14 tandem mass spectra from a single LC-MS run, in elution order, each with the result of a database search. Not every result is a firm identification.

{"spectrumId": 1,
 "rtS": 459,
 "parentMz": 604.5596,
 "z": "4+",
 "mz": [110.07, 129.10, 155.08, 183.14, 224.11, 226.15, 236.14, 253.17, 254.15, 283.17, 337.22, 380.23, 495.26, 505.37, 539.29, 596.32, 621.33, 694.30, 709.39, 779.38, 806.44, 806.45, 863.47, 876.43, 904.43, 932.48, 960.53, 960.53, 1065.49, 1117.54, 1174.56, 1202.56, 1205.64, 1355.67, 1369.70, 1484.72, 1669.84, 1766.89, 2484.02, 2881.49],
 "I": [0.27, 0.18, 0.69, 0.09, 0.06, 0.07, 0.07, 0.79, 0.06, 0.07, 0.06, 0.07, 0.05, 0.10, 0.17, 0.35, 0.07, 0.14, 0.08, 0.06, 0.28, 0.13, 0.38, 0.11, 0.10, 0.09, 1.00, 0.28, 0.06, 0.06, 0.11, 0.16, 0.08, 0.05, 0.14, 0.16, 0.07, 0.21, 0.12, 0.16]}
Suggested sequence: GPVGPSGPPGKDGASGHPGPIGPP(+15.99)GPR (0.65)
Ion assignments:
y5+ 539.29
y6+ +G 596.32
y8+ +PI 806.45
y9+ +G 863.47
y10+ +P 960.53
y13++ +SGH 621.33
y15+ +GA 1369.70
y16+ +D 1484.72
y18+ +GK 1669.84
y19+ +P 1766.89
y20++ +P 932.48
b2+ +GP 155.08
b6+ 495.26
b3-H2O+ 236.14
int(PPGK) 380.23
imm(H) 110.07

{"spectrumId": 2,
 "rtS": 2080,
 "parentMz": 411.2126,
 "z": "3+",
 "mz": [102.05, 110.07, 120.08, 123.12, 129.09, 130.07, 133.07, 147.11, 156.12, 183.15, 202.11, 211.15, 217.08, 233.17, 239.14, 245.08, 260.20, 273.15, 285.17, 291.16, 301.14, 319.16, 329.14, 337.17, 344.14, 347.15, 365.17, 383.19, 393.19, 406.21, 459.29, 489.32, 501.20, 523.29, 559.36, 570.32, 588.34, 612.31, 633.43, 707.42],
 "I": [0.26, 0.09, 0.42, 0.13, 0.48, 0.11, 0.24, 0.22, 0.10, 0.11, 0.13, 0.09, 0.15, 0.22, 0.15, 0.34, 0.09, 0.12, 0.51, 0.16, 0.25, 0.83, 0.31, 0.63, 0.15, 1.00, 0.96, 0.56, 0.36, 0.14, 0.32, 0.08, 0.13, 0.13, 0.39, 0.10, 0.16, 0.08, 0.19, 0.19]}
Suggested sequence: DEVADLEAAGIK isolated at M+1 (0.85)
Modifications: none | Theoretical neutral mass: 1229.6139 Da | Intensity explained: 16% | Bonds covered: 6 of 11
Ion assignments:
y1+ +K 147.11
y2+ +I 260.20
y5+ +AAG 459.29
y6+ +E 588.34
b2+ +DE 245.08
b3+ +V 344.14
y6-H2O+ 570.32
a2+ 217.08
imm(E) 102.05

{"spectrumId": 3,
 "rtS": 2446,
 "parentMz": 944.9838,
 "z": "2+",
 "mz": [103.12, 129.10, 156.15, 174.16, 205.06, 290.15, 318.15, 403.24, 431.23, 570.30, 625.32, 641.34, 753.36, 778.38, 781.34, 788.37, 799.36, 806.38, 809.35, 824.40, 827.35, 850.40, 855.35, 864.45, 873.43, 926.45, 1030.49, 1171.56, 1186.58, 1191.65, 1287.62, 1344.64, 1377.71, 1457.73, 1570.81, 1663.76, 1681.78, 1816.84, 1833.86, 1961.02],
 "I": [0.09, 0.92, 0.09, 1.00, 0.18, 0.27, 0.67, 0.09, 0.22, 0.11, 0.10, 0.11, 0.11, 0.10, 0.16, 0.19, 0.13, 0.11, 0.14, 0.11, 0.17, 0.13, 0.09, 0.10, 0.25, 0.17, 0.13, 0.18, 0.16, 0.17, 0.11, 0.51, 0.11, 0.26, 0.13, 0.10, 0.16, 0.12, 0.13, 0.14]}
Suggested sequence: M(+15.99)GIIIGTGVNGAYYESVK isolated at M+1 (0.99)
Modifications: oxidation on M1 | Theoretical neutral mass: 1886.9448 Da | Intensity explained: 48% | Bonds covered: 9 of 17
Ion assignments:
y5+ 625.32
y6+ +Y 788.37
y9+ +NGA 1030.49
y11+ +GV 1186.58
y12+ +T 1287.62
y13+ +G 1344.64
y14+ +I 1457.73
y15+ +I 1570.81
b2+ +M(+15.99)G 205.06
b3+ +I 318.15
b4+ +I 431.23
y1-H2O+ 129.10
a3+ 290.15
a4+ 403.24

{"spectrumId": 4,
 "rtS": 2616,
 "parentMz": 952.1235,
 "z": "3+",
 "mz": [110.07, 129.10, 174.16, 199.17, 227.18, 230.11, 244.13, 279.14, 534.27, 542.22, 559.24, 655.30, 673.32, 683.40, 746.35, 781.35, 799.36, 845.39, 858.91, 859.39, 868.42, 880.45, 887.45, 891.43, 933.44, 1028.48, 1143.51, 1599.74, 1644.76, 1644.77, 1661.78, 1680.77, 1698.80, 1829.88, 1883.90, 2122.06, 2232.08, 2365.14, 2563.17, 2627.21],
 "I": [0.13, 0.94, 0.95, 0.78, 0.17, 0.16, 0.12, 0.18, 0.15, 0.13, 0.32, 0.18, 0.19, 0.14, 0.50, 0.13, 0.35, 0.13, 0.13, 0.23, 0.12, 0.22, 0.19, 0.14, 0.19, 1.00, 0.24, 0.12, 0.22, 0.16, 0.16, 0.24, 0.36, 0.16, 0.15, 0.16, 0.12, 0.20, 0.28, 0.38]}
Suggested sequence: LIDM(+15.99)DQIQVHPTGFVDPANPDSNWK isolated at M+1 (0.90)
Modifications: oxidation on M4 | Theoretical neutral mass: 2852.3439 Da | Intensity explained: 40% | Bonds covered: 9 of 24
Ion assignments:
y4+ 534.27
y6+ +PD 746.35
y9+ +PAN 1028.48
y10+ +D 1143.51
y15+ 1644.76
y16++ +H 891.43
y19+ +IQV 2122.06
y21+ +DQ 2365.14
y23+ +DM(+15.99) 2627.21
b2+ +LI 227.18
y1-H2O+ 129.10
y20-H2O+ 2232.08
imm(H) 110.07

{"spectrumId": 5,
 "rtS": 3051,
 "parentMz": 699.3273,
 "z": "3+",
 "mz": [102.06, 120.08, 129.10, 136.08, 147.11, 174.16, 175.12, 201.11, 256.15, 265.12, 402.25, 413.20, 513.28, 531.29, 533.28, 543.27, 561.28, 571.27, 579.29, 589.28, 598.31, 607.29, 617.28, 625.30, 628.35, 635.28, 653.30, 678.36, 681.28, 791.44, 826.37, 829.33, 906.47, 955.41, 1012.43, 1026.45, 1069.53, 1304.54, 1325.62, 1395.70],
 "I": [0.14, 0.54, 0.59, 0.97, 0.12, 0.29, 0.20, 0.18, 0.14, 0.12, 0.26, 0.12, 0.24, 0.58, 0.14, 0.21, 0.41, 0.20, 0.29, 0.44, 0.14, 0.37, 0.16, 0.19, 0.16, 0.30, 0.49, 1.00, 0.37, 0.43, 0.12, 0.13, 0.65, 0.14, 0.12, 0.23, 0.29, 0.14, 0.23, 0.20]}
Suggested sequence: YEKEFEEAYDLFEVQR isolated at M+1 (0.99)
Modifications: none | Theoretical neutral mass: 2093.9582 Da | Intensity explained: 50% | Bonds covered: 9 of 15
Ion assignments:
y1+ +R 175.12
y3+ +VQ 402.25
y4+ +E 531.29
y5+ +F 678.36
y6+ +L 791.44
y7+ +D 906.47
y8+ +Y 1069.53
b6+ 826.37
b7+ +E 955.41
b8+ +A 1026.45
b10+ +YD 1304.54
y4-H2O+ 513.28
a2+ 265.12
imm(E) 102.06
imm(F) 120.08
imm(Y) 136.08

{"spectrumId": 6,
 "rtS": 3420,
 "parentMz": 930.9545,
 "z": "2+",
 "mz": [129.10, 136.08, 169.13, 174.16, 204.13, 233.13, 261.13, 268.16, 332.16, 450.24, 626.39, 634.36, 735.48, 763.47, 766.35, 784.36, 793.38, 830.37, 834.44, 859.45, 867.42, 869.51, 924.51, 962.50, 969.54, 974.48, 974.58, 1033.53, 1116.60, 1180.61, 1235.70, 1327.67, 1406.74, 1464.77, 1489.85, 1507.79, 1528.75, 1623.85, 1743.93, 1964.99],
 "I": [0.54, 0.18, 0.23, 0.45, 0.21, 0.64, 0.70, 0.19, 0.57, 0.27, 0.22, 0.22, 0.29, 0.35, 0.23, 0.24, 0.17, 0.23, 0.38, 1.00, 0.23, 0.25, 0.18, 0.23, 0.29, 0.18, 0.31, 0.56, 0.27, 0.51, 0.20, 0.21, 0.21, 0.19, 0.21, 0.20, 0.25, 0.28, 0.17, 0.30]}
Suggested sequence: M(+15.99)LASNFFAQSEALMVGK isolated at M+1 (0.99)
Modifications: oxidation on M1 | Theoretical neutral mass: 1858.8957 Da | Intensity explained: 38% | Bonds covered: 8 of 16
Ion assignments:
y2+ +GK 204.13
y8+ 834.44
y9+ +Q 962.50
y10+ +A 1033.53
y11+ +F 1180.61
y12+ +F 1327.67
y14+ +SN 1528.75
b2+ +M(+15.99)L 261.13
b3+ +A 332.16
y1-H2O+ 129.10
a2+ 233.13

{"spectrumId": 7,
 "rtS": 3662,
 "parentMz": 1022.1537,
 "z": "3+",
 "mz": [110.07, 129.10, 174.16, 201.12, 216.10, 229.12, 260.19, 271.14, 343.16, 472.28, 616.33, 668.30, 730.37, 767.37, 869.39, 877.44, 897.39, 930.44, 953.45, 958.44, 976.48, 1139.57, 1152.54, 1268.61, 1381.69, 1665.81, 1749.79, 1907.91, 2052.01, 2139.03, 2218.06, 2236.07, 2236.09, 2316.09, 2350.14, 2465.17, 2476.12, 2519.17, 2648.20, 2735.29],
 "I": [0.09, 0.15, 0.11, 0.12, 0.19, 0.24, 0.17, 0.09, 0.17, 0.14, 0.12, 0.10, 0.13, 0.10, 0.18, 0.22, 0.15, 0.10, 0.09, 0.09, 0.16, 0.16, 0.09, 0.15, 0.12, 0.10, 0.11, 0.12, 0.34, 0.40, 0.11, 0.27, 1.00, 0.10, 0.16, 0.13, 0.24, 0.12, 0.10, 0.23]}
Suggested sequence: SGALSENDNLVTLHDVMDAQWVYDNTR isolated at M+1 (0.90)
Modifications: none | Theoretical neutral mass: 3062.4040 Da | Intensity explained: 16% | Bonds covered: 9 of 26
Ion assignments:
y5+ 668.30
y6+ +V 767.37
y7+ +W 953.45
y9+ +AQ 1152.54
y14+ 1749.79
y21+ 2519.17
y22+ +E 2648.20
b3+ +SGA 216.10
b16+ 1665.81
imm(H) 110.07

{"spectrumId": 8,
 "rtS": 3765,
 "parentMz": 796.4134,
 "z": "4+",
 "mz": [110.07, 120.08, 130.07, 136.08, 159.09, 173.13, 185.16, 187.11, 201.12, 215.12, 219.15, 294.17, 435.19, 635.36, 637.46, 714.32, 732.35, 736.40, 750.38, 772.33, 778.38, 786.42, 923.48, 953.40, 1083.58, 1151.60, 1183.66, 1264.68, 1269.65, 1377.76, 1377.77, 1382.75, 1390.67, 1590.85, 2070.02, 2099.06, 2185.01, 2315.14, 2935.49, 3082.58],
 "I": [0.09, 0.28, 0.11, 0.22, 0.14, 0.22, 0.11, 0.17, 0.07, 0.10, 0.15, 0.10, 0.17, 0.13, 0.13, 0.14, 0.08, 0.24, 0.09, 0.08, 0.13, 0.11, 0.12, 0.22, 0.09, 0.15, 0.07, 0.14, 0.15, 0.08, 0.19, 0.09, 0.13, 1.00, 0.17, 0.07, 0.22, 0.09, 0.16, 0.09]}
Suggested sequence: VFNQVEIRPEMVGHYLGEFSITYTPVR isolated at M+1 (0.90)
Modifications: none | Theoretical neutral mass: 3180.6066 Da | Intensity explained: 33% | Bonds covered: 10 of 26
Ion assignments:
y5+ 635.36
y6+ +T 736.40
y11+ 1269.65
y12+ +L 1382.75
y25+ 2935.49
y26+ +F 3082.58
b9+ 1083.58
b13++ 750.38
b18+ 2099.06
b20+++ +FS 778.38
b20-H2O+ 2315.14
a2+ 219.15
imm(H) 110.07
imm(F) 120.08
imm(Y) 136.08

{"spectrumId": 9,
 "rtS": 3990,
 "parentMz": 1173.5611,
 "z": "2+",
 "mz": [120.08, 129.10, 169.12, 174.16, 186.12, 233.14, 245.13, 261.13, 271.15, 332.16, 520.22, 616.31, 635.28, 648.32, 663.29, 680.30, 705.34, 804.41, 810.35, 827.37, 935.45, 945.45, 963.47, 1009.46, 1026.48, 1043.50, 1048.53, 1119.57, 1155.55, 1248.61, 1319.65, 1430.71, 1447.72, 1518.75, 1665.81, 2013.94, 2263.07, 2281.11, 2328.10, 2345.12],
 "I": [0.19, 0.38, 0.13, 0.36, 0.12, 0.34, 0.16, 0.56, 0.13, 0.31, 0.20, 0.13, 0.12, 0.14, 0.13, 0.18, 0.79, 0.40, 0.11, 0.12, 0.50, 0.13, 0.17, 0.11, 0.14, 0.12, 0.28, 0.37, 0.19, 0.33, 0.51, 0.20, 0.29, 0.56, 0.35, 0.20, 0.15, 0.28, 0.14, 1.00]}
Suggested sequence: M(+15.99)LASNFFAQAEALMVGKDEEK isolated at M+1 (0.99)
Modifications: oxidation on M1 | Theoretical neutral mass: 2344.1079 Da | Intensity explained: 83% | Bonds covered: 14 of 20
Ion assignments:
y4+ 520.22
y5+ +K 648.32
y6+ +G 705.34
y7+ +V 804.41
y8+ +M 935.45
y9+ +L 1048.53
y10+ +A 1119.57
y11+ +E 1248.61
y12+ +A 1319.65
y13+ +Q 1447.72
y14+ +A 1518.75
y15+ +F 1665.81
y18+ +SNF 2013.94
b2+ +M(+15.99)L 261.13
b3+ +A 332.16
b6+ +SNF 680.30
b7+ +F 827.37
b9+ +AQ 1026.48
y1-H2O+ 129.10
y11-NH3++ 616.31
y13-NH3+ 1430.71
b6-NH3+ 663.29
b7-NH3+ 810.35
b9-NH3+ 1009.46
a2+ 233.14
precursor+ 2345.12
int(GK) 186.12
int(LM) 245.13
imm(F) 120.08

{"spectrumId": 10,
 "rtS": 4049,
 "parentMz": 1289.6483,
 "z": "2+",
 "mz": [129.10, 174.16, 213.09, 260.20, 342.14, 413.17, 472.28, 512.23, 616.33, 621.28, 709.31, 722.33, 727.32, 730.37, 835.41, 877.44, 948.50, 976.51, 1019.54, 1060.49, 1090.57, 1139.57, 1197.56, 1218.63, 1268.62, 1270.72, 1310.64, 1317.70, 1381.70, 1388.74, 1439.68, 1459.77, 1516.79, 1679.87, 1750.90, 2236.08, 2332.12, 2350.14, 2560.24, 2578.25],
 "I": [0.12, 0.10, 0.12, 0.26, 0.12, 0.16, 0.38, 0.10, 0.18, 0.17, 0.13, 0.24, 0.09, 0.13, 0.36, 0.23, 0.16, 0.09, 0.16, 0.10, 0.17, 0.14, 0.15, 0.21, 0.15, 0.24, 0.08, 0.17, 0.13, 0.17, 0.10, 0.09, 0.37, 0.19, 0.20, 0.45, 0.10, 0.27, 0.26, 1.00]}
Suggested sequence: SINPDEAVAYGAAVQAAILTGDQSSK isolated at M+2 (0.99)
Modifications: none | Theoretical neutral mass: 2575.2766 Da | Intensity explained: 42% | Bonds covered: 14 of 25
Ion assignments:
y6+ 621.28
y7+ +T 722.33
y8+ +L 835.41
y9+ +I 948.50
y10+ +A 1019.54
y11+ +A 1090.57
y12+ +Q 1218.63
y13+ +V 1317.70
y14+ +A 1388.74
y15+ +A 1459.77
y16+ +G 1516.79
y17+ +Y 1679.87
y18+ +A 1750.90
b7+ 727.32
b10+ +VAY 1060.49
y1-H2O+ 129.10
b7-H2O+ 709.31
int(PDEA) 413.17
int(PDEAV) 512.23

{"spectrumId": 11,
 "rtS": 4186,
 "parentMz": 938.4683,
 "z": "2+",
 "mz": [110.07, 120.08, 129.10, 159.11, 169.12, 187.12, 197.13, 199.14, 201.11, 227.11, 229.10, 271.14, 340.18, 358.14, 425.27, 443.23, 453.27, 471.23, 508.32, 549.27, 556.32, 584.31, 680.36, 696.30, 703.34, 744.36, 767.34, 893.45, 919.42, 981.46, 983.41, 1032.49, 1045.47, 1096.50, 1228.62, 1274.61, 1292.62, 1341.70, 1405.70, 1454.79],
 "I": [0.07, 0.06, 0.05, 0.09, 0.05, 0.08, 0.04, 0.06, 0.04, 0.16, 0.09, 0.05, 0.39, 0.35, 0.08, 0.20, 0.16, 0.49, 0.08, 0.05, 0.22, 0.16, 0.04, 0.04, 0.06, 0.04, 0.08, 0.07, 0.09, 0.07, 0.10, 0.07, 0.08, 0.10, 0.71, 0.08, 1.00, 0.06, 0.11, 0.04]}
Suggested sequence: MPELIPVLSEAM(+15.99)WDTK (0.75)
Ion assignments:
y4+ 549.27
y5+ +M(+15.99) 696.30
y6+ +A 767.34
y8+ +SE 983.41
y9+ +L 1096.50
y11+ +PV 1292.62
y12+ +I 1405.70
b2+ +MP 229.10
b3+ +E 358.14
b4+ +L 471.23
b5+ +I 584.31
y6-CH4SO+ 703.34
y9-CH4SO+ 1032.49
y11-CH4SO+ 1228.62
y11-H2O+ 1274.61
y12-CH4SO+ 1341.70
y13-CH4SO+ 1454.79
a4+ 443.23
a5+ 556.32
int(PV) 197.13

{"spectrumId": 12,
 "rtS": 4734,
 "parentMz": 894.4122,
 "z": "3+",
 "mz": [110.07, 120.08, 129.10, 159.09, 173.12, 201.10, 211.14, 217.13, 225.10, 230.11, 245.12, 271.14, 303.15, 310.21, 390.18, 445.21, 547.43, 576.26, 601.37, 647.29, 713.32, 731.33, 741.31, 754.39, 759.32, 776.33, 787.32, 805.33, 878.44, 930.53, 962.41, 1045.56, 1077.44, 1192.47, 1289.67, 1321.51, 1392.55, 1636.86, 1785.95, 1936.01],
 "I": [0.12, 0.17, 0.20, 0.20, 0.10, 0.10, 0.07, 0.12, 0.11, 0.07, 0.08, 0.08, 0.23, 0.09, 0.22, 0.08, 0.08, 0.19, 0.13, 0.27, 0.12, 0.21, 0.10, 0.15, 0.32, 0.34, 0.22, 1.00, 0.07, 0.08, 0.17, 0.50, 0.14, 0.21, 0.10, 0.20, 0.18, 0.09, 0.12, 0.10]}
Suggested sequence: KYPIVSIEDPFAEDDWEAWSHF (0.99)
Modifications: none | Theoretical neutral mass: 2680.2122 Da | Precursor error: +1.0 ppm | Intensity explained: 53% | Bonds covered: 13 of 21
Ion assignments:
y2+ +HF 303.15
y3+ +S 390.18
y4+ +W 576.26
y5+ +A 647.29
y6+ +E 776.33
y7+ +W 962.41
y8+ +D 1077.44
y9+ +D 1192.47
y10+ +E 1321.51
y11+ +A 1392.55
b5+ 601.37
b8+ +SIE 930.53
b9+ +D 1045.56
b11+ +PF 1289.67
int(PI) 211.14
int(SH) 225.10
int(PIV) 310.21
int(PFAE) 445.21
imm(H) 110.07
imm(F) 120.08
imm(W) 159.09

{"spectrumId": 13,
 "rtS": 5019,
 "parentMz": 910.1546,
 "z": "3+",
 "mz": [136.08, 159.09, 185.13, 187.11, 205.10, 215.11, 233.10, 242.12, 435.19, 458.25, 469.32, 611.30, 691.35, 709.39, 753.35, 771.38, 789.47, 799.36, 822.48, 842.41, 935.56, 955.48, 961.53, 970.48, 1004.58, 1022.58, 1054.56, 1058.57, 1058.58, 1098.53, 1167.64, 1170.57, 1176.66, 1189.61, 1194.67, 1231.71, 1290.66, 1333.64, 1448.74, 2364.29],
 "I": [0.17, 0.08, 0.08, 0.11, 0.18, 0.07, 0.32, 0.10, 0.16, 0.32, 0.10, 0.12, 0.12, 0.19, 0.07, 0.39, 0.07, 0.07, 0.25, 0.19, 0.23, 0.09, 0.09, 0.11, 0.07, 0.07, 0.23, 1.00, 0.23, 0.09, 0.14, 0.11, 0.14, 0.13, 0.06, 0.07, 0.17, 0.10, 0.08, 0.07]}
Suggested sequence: TMLPPTSQVVLLSATMPGDVLEVTTK (0.90)
Modifications: none | Theoretical neutral mass: 2727.4438 Da | Precursor error: -0.7 ppm | Intensity explained: 40% | Bonds covered: 10 of 25
Ion assignments:
y7+ 789.47
y9+ +GD 961.53
y10+ +P 1058.57
y11+ +M 1189.61
y12+ +T 1290.66
y14+ +SA 1448.74
b2+ +TM 233.10
b9+ 955.48
b10+ +V 1054.56
b11+ +L 1167.64
a2+ 205.10
int(PGDVLE) 611.30

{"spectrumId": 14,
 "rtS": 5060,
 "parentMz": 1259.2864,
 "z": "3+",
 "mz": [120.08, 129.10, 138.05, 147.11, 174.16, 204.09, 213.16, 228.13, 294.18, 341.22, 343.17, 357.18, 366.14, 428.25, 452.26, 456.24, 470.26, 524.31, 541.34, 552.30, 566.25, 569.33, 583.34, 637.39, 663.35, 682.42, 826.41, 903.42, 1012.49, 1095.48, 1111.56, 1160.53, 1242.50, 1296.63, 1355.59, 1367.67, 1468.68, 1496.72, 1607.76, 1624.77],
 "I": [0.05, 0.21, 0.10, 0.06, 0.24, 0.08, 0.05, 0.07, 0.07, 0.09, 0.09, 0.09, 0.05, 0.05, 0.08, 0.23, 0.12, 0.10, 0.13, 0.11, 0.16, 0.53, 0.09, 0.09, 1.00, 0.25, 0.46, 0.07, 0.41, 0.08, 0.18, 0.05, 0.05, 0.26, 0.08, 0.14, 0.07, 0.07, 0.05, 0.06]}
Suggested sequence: IVENLIPADPANPDSTEM(+15.99)LIQEAGQVWYPNSAFK isolated at M+2 (0.50); alternatively IVENLIP(+15.99)ADPANPDSTEMLIQEAGQVWYPNSAFK isolated at M+2 (0.15); alternatively IVENLIPADP(+15.99)ANPDSTEMLIQEAGQVWYPNSAFK isolated at M+2 (0.15); alternatively IVENLIPADPANP(+15.99)DSTEMLIQEAGQVWYPNSAFK isolated at M+2 (0.15)
Same sequence; the site is what is uncertain.
Ion assignments for the first candidate:
y1+ +K 147.11
y2+ +F 294.18
y4+ +SA 452.26
y6+ +PN 663.35
y7+ +Y 826.41
y8+ +W 1012.49
y9+ +V 1111.56
y11+ +GQ 1296.63
y12+ +A 1367.67
y13+ +E 1496.72
y14+ +Q 1624.77
b2+ +IV 213.16
b4+ +EN 456.24
b5+ +L 569.33
b6+ +I 682.42
y1-H2O+ 129.10
y14-NH3+ 1607.76
b5-NH3+ 552.30
a4+ 428.25
a5+ 541.34
int(NL) 228.13
int(NLI) 341.22
int(ENL) 357.18
int(ENLI) 470.26
imm(F) 120.08

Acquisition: The protein sample was treated with trypsin for digestion.